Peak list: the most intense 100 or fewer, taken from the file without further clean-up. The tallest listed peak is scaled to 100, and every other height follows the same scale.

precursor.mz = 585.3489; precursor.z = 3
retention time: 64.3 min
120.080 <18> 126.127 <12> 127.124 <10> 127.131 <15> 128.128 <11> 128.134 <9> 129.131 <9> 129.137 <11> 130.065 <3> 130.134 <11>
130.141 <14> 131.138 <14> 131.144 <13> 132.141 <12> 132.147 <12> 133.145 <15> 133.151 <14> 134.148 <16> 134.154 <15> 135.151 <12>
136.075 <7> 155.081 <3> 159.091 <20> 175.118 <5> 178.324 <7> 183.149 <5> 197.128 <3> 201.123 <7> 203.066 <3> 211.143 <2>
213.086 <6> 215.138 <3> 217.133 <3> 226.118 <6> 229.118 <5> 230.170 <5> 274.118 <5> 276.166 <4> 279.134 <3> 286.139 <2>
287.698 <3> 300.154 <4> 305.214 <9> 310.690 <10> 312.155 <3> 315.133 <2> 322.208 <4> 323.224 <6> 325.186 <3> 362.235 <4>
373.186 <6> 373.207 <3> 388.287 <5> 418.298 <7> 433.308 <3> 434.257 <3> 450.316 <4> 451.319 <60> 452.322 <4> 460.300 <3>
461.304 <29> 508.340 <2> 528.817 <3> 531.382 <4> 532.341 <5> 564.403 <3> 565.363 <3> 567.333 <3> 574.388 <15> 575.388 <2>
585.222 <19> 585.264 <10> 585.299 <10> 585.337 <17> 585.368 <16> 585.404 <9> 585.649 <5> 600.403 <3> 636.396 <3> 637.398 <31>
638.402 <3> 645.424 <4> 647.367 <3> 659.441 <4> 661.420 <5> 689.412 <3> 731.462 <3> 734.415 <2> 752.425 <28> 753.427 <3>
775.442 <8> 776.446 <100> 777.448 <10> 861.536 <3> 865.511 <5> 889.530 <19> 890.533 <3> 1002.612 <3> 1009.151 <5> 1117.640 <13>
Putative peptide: (+304.21)-GVISDILDWK(+304.21) - high, 99%
Modified residues: a TMTpro tag on the N-terminus and a TMTpro tag on K10
Molecular formula: C69[13C]14H134N14[15N]4O22
Monoisotopic mass: 1753.0271 Da
Precursor mass error: -1.3 ppm
Explained intensity: 69%
Bond coverage: 9 of 9
Taxon: Homo sapiens
Precursor neutral mass: 1753.025 Da
Order not shown by the fragments: none
Fragment annotation: 126.127 -> tag reporter | 127.124 -> tag reporter | 127.131 -> tag reporter | 128.128 -> tag reporter | 128.134 -> tag reporter | 129.131 -> tag reporter | 129.137 -> tag reporter | 130.134 -> tag reporter | 130.141 -> tag reporter | 131.138 -> tag reporter | 131.144 -> tag reporter | 132.141 -> tag reporter | 132.147 -> tag reporter | 133.145 -> tag reporter | 133.151 -> tag reporter | 134.148 -> tag reporter | 134.154 -> tag reporter | 135.151 -> tag reporter | 159.091 -> immonium W | 201.123 -> int IS | 203.066 -> int SD | 229.118 -> int DI | 305.214 -> intact tag | 310.690 -> y2-NH3++ | 362.235 -> b1 | 433.308 -> a2 | 451.319 -> y1 | 452.322 -> y1 iso1 | 461.304 -> b2 | 574.388 -> b3 | 575.388 -> b3 iso1 | 637.398 -> y2 | 638.402 -> y2 iso1 | 647.367 -> y8++ | 661.420 -> b4 | 734.415 -> y3-H2O | 752.425 -> y3 | 753.427 -> y3 iso1 | 776.446 -> b5 | 777.448 -> b5 iso1 | 861.536 -> a6 | 865.511 -> y4 | 889.530 -> b6 | 890.533 -> b6 iso1 | 1002.612 -> b7 | 1117.640 -> b8

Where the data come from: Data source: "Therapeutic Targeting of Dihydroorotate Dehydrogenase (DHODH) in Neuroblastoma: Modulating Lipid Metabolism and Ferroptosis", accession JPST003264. Sample source (organism): Homo sapiens. Sample details: strain: SK-N-BE(2)C; material: cells; medium: DMEM with 10% fetal bovine serum; mixed conditions: Regorafenib vs DMSO vehicle, DHODH shRNA knockdown vs LacZ control; fraction: fraction 7. Protease used: trypsin. MS/MS on Orbitrap Fusion Lumos, fragmentation by HCD.